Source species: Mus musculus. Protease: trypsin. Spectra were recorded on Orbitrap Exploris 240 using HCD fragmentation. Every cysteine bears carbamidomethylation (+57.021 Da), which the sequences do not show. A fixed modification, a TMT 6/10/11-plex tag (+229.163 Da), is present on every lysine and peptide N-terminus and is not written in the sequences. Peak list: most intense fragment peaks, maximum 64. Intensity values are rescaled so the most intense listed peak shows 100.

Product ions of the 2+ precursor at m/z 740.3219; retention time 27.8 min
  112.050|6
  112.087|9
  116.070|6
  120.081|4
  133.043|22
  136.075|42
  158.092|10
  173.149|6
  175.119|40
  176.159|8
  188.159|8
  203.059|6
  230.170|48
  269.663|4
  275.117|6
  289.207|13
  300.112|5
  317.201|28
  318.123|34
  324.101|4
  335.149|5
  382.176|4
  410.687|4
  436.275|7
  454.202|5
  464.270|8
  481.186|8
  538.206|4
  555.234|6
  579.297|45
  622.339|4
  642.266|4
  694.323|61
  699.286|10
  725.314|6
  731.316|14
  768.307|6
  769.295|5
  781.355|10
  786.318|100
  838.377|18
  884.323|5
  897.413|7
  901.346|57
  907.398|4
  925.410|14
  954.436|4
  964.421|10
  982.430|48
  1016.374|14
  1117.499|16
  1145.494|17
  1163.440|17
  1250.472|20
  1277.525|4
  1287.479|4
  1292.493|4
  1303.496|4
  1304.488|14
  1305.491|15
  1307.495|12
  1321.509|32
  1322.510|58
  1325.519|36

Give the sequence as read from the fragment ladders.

Since the precursor at m/z 740.3219 has charge 2+, its neutral mass is 1478.629 Da.

y-ion series, C-terminus onward, starting at 19.018 (water plus a proton):
y1 175.119: +156.101 = R
y2 335.149: +160.030 = C(+57.02)
y4 555.234: +220.085 = tentatively G + Y, order unknown
y5 642.266: +87.032 = S
y6 699.286: +57.020 = G
y7 786.318: +87.032 = S
y8 901.346: +115.028 = D
y9 1016.374: +115.028 = D
y10 1163.440: +147.066 = F
How far from the last y ion to MH+? 316.20 = S with the terminal +229.16

b ions in order from the N-terminus, measured from a proton (1.007):
b1 317.201: +316.194 = S with the terminal +229.16
b2 464.270: +147.069 = F
b3 579.297: +115.027 = D
b4 694.323: +115.026 = D
b5 781.355: +87.032 = S
b6 838.377: +57.022 = G
b7 925.410: +87.033 = S
b8 982.430: +57.020 = G
b9 1145.494: +163.064 = Y
Subtract the last b ion from the whole peptide (MH+, less water): 316.13 = tentatively C(+57.02) + R, order unknown

Match = SFDDSGSGYCR, mass (calc.) = 1478.630 Da.

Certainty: very strong
Fragment assignments: 175.119 (y1); 335.149 (y2); 555.234 (y4); 642.266 (y5); 699.286 (y6); 786.318 (y7); 901.346 (y8); 1016.374 (y9); 1163.440 (y10); 317.201 (b1); 464.270 (b2); 579.297 (b3); 694.323 (b4); 781.355 (b5); 838.377 (b6); 925.410 (b7); 982.430 (b8); 1145.494 (b9); 158.092 (y1-NH3); 318.123 (y2-NH3); 481.186 (y3-NH3); 538.206 (y4-NH3); 768.307 (y7-H2O); 769.295 (y7-NH3); 884.323 (y8-NH3); 907.398 (b7-H2O); 964.421 (b8-H2O); 289.207 (a1); 436.275 (a2); 897.413 (a7); 954.436 (a8); 1117.499 (a9); 731.316 (precursor-H2O 2+); 324.101 (YC internal); 112.087 (R-NH3 immonium); 120.081 (F immonium); 133.043 (C(cam) immonium); 136.075 (Y immonium); 230.170 (cleaved tag)